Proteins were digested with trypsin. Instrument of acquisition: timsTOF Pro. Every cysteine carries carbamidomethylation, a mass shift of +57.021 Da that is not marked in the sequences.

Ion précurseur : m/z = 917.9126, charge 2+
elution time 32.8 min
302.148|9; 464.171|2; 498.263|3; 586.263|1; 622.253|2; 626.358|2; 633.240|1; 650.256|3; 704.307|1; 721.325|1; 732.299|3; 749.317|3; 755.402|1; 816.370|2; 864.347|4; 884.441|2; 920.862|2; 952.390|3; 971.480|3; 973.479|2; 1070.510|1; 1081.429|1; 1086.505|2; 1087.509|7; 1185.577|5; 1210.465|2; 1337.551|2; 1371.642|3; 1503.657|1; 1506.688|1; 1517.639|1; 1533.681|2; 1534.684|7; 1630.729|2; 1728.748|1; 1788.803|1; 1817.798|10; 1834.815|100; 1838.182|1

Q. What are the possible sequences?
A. YNGEWVDSEEKPVPW
Confidence: 99%

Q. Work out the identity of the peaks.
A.
302.148 → y2 +PW
498.263 → y4 +PV
626.358 → y5 +K
755.402 → y6 +E
884.441 → y7 +E
971.480 → y8 +S
1086.505 → y9 +D
1185.577 → y10 +V
1371.642 → y11 +W
464.171 → b4
650.256 → b5 +W
749.317 → b6 +V
864.347 → b7 +D
1337.551 → b11
1533.681 → b13 +PV
1630.729 → b14 +P
633.240 → b5-NH3
732.299 → b6-NH3
622.253 → a5
721.325 → a6
1834.815 → prec

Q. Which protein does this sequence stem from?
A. Uncharacterized protein (PDIGIT_LOCUS1688, A0A9W4U5R1), residues 233 to 247.